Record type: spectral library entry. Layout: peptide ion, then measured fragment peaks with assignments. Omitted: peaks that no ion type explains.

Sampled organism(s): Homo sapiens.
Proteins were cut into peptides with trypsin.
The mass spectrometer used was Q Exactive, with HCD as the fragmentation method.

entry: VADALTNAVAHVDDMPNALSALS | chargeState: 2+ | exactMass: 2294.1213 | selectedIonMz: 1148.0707
212.104 | 31% [internal PN]; 219.135 | 12% [y2+]; 272.161 | 26% [y3-H2O+]; 283.141 | 56% [internal PNA]; 286.140 | 5% [b3+];
343.197 | 5% [internal ALSA]; 357.177 | 10% [b4+]; 359.196 | 4% [y4-H2O+]; 371.193 | 4% [internal ADAL]; 377.203 | 5% [y4+];
385.246 | 6% [internal LSAL]; 396.226 | 20% [internal PNAL]; 423.200 | 14% [internal AHVD]; 470.260 | 10% [b5+]; 483.256 | 9% [internal PNALS];
553.300 | 4% [b6-H2O+]; 554.292 | 6% [internal PNALSA]; 696.840 | 4% [b14++]; 697.340 | 5% [b14++ iso1]; 754.409 | 4% [y8-H2O+];
756.388 | 12% [b8+]; 772.424 | 42% [y8+]; 859.396 | 4% [b17-NH3++]; 867.908 | 14% [b17++]; 894.426 | 11% [b18-H2O++];
903.431 | 55% [b18++]; 959.966 | 11% [b19++]; 994.474 | 11% [b20-H2O++]; 996.489 | 4% [y20-H2O++]; 1003.484 | 10% [b20++];
1029.981 | 8% [b21-H2O++]; 1039.020 | 5% [b21++]; 1063.545 | 5% [b11+]; 1162.609 | 13% [b12+]; 1277.643 | 9% [b13+];
1392.687 | 22% [b14+]; 1440.664 | 4% [y14+]; 1523.721 | 100% [b15+]; 1805.830 | 9% [b18+]; 1807.867 | 4% [y18-H2O+];
1918.911 | 5% [b19+]
How sure: 0.99

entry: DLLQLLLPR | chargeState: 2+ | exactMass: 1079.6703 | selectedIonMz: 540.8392
101.070 | 3% [imm(Q)]; 175.117 | 15% [y1+]; 201.121 | 69% [a2+]; 227.173 | 3% [internal LL]; 229.116 | 78% [b2+];
242.148 | 37% [internal LQ]; 272.169 | 51% [y2+]; 324.187 | 5% [b3-H2O+]; 342.199 | 23% [b3+]; 355.228 | 6% [internal LLQ];
385.252 | 55% [y3+]; 418.266 | 3% [y7-NH3++]; 426.783 | 4% [y7++]; 453.232 | 4% [b4-NH3+]; 470.256 | 16% [b4+];
498.335 | 74% [y4+]; 566.311 | 4% [b5-NH3+]; 583.335 | 12% [b5+]; 611.417 | 100% [y5+]; 696.421 | 4% [b6+];
722.446 | 16% [y6-NH3+]; 739.475 | 95% [y6+]; 835.524 | 5% [y7-NH3+]; 852.559 | 42% [y7+]
How sure: 0.99

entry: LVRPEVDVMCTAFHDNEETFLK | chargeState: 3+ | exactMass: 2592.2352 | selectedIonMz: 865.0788
104.052 | 19% [imm(M)]; 110.070 | 36% [imm(H)]; 120.080 | 99% [imm(F)]; 129.101 | 50% [y1-H2O+]; 130.085 | 38% [y1-NH3+];
147.111 | 90% [y1+]; 244.091 | 13% [internal NE]; 260.194 | 70% [y2+]; 369.257 | 35% [b3+]; 407.262 | 25% [y3+];
454.756 | 20% [b8++]; 508.307 | 43% [y4+]; 520.279 | 17% [b9++]; 566.761 | 87% [y9++]; 571.783 | 18% [b10++];
595.350 | 14% [b5+]; 613.302 | 19% [b11-H2O++]; 622.306 | 18% [b11++]; 637.354 | 19% [y5+]; 640.294 | 52% [y10++];
648.818 | 30% [b12-H2O++]; 675.810 | 16% [y11++]; 676.313 | 23% [y11++ iso1]; 726.338 | 14% [y12++]; 799.881 | 29% [b14++];
809.445 | 61% [b7+]; 857.403 | 23% [b15++]; 859.068 | 32% [precursor-H2O+++]; 859.405 | 70% [precursor-NH3+++]; 880.433 | 27% [y7+];
892.888 | 26% [y15++]; 908.516 | 59% [b8+]; 978.945 | 24% [b17++]; 995.459 | 96% [y8+]; 1039.548 | 31% [b9+];
1043.466 | 37% [b18++]; 1084.986 | 43% [b19-H2O++]; 1093.988 | 45% [b19++]; 1094.487 | 67% [b19++ iso1]; 1112.985 | 18% [y19++];
1132.518 | 100% [y9+]; 1142.564 | 21% [b10+]; 1158.518 | 45% [b20-H2O++]; 1167.522 | 59% [b20++]; 1224.063 | 46% [b21++];
1243.595 | 14% [b11+]; 1279.578 | 49% [y10+]; 1314.642 | 40% [b12+]; 1350.616 | 14% [y11+]; 1461.709 | 61% [b13+];
1554.667 | 14% [y13+]
How sure: 0.99

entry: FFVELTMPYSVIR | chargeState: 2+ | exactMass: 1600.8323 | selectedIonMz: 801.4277
136.076 | 9% [imm(Y)]; 267.149 | 9% [a2+]; 295.145 | 40% [b2+]; 734.421 | 100% [y6+]; 865.456 | 31% [y7+];
966.514 | 76% [y8+]; 1079.577 | 39% [y9+]; 1208.632 | 18% [y10+]
How sure: 0.99